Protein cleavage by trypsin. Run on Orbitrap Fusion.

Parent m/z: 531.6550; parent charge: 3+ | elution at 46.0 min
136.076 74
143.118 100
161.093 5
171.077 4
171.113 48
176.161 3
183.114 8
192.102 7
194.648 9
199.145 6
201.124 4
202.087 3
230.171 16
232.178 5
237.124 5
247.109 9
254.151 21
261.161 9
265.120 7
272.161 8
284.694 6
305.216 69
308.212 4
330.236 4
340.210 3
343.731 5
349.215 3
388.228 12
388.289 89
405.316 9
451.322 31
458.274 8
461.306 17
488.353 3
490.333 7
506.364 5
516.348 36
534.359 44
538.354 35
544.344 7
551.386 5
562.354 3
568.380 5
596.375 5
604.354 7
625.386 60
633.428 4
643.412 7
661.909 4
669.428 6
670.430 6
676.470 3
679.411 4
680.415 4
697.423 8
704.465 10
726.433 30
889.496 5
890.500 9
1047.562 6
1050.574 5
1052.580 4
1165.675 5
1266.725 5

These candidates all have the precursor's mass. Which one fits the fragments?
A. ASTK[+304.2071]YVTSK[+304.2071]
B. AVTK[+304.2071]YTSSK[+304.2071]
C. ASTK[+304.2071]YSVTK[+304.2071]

AVTK[+304.2071]YTSSK[+304.2071] (B).

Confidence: 0.99
Peak annotations: Y immonium at 136.076, a2 at 143.118, b2 at 171.113, int. VT-18 at 183.114, int. VT at 201.124, int. YT-28 at 237.124, int. YT-18 at 247.109, b3-18 at 254.151, int. YT at 265.120, b3 at 272.161, intact tag at 305.216, b4-18^2 at 343.731, y1 at 451.322, int. TK[+304.2071]-28 at 506.364, int. TK[+304.2071]-18 at 516.348, int. TK[+304.2071] at 534.359, y2 at 538.354, int. K[+304.2071]Y-28 at 568.380, int. K[+304.2071]Y at 596.375, y3 at 625.386, int. VTK[+304.2071] at 633.428, a4 at 676.470, int. TK[+304.2071]Y-18 at 679.411, int. TK[+304.2071]Y at 697.423, b4 at 704.465, y4 at 726.433, y5 at 889.496